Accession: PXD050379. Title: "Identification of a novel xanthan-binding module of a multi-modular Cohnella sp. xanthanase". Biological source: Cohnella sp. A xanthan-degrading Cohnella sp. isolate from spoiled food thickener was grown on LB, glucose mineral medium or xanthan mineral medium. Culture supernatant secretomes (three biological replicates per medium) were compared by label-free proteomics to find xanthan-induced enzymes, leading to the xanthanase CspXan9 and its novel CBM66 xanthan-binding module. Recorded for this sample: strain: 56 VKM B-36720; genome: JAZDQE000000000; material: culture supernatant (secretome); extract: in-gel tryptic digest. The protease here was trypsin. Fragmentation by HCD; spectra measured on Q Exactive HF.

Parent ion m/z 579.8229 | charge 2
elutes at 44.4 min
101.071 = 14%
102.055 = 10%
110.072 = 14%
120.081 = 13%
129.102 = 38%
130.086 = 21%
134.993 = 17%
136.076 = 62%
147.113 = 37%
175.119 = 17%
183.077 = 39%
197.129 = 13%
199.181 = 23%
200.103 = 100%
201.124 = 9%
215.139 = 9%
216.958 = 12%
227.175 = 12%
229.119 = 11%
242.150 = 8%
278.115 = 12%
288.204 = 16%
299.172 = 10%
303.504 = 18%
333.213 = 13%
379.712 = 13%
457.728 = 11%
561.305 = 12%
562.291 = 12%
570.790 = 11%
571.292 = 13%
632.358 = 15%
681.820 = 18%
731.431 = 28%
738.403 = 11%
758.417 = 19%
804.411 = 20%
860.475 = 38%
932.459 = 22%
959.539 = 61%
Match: AQVEVDLASVK 0.99
Mods: none | Chemical formula: C50H87N13O18 | Explained intensity: 52% | Bonds covered: 6 of 10 | From protein: Peptidoglycan DD-metalloendopeptidase family protein (KB449_36025, A0ABT6TVN8) | Neutral mass: 1157.631 Da | Stretches of unproven order: A1-Q2, D6-A8, S9-V10
Labelled peaks:
101.071 Q immonium
102.055 E immonium
129.102 y1-H2O
130.086 y1-NH3
147.113 y1
183.077 b2-NH3
200.103 b2
201.124 internal VE-CO
229.119 internal VE
299.172 b3
333.213 y3
632.358 y6
731.431 y7
860.475 y8
959.539 y9